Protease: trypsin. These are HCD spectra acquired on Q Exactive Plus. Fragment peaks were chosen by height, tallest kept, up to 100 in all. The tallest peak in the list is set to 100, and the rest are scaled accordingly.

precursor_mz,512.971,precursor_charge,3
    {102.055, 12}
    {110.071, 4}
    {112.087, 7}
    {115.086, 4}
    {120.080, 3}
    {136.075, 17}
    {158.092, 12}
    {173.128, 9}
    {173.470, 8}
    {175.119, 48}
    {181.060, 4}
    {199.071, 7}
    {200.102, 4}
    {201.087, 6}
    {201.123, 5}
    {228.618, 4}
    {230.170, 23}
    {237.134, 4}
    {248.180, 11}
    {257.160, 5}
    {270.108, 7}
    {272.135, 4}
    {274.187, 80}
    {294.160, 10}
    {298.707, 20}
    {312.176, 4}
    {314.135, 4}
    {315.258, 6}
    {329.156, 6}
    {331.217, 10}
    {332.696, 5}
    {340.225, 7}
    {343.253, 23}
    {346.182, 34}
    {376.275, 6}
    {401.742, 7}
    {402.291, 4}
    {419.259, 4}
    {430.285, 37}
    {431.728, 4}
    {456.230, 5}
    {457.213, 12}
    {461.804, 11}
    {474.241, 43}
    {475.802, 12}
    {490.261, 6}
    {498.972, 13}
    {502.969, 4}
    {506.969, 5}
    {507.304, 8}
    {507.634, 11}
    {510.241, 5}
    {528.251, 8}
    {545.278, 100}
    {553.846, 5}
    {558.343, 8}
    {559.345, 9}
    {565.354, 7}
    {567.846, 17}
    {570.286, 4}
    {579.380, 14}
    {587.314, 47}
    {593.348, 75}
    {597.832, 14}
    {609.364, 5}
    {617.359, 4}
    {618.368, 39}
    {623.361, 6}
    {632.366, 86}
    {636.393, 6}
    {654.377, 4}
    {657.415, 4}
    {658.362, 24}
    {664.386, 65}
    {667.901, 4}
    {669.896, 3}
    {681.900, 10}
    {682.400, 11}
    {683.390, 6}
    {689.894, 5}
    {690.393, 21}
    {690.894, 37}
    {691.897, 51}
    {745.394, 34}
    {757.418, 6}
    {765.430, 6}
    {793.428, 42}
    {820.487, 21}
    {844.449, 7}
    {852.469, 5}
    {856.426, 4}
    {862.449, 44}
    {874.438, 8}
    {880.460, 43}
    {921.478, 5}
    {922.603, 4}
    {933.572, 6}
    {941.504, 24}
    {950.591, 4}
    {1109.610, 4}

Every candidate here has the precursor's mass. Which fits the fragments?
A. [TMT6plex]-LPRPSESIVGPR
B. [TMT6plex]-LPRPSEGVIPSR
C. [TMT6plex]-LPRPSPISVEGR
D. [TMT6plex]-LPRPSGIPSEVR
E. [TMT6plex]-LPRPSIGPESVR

Option: D; peptide: [TMT6plex]-LPRPSGIPSEVR. The matched b and y ions number 8 for A, 8 for B, 8 for C, 17 for D and 15 for E.

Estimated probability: 0.99
Explained peaks:
mz,ion
102.055,imm. E
112.087,imm. R-NH3
158.092,y1-NH3
175.119,y1
230.170,whole tag
257.160,y2-NH3
274.187,y2
294.160,y5++
298.707,b3++
314.135,int. PSE
315.258,a1
343.253,b1
419.259,b6++
475.802,b7++
490.261,y4
506.969,parent-H2O+++
507.304,parent-H2O+++ 13C
507.634,parent-H2O+++ 13C2
567.846,b9++
570.286,y5-NH3
579.380,b3-NH3
587.314,y5
597.832,y11++
623.361,b10-H2O++
632.366,b10++
681.900,b11++
682.400,b11++ 13C
757.418,y7
820.487,b6-NH3
844.449,y8
922.603,a7
933.572,b7-NH3
941.504,y9
950.591,b7